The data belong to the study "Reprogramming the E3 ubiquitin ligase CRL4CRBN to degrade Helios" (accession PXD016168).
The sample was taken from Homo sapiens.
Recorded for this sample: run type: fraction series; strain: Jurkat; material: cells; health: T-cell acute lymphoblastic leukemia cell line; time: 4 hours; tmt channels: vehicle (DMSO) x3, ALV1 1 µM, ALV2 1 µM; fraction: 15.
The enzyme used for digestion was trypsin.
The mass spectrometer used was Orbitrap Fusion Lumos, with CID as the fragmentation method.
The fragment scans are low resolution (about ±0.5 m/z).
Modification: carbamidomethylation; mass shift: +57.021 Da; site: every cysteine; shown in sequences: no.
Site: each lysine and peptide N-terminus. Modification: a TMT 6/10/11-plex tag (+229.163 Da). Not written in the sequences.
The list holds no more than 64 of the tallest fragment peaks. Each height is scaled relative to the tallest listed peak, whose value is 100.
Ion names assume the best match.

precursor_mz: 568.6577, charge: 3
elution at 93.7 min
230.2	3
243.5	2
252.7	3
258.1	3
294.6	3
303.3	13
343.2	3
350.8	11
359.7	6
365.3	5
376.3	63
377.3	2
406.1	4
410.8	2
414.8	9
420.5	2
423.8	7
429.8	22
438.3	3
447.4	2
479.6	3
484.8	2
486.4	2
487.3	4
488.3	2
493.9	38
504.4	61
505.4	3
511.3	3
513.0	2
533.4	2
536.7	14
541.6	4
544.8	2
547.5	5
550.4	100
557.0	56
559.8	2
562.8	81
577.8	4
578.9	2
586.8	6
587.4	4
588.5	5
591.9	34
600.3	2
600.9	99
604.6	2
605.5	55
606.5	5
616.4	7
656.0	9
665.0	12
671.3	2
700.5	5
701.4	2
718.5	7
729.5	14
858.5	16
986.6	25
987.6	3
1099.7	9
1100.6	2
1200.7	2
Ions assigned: y1 = 376.3, y2 = 504.4, y3 = 605.5, y3++ = 303.3, y4 = 718.5, y5++ = 423.8, b3 = 616.4, b4 = 729.5, b5 = 858.5, b5++ = 429.8, b6 = 986.6, b6++ = 493.9, b7 = 1099.7, b7++ = 550.4, b8 = 1200.7, b8++ = 600.9, y2-H2O = 486.4, y3-H2O = 587.4, y4-H2O = 700.5, y5-H2O++ = 414.8, b8-H2O++ = 591.9, b9-H2O++ = 656.0, prec-H2O+++ = 562.8, y1 iso1 = 377.3, y2 iso1 = 505.4, y3 iso1 = 606.5, y4-H2O iso1 = 701.4, b6 iso1 = 987.6, b7 iso1 = 1100.6
Peptide call: EQELEQLTQK [0.99]
PTMs: only the fixed ones
Formula: C68[13C]8H128N16[15N]2O25
Calculated mass: 1702.9507 Da
Precursor error: +0.3 ppm
Cleavages seen: 7 of 9
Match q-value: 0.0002
Protein: EF-hand calcium-binding domain-containing protein 4B (CRACR2A, Q9BSW2)
Residues: 274-283
Protein's organism: Homo sapiens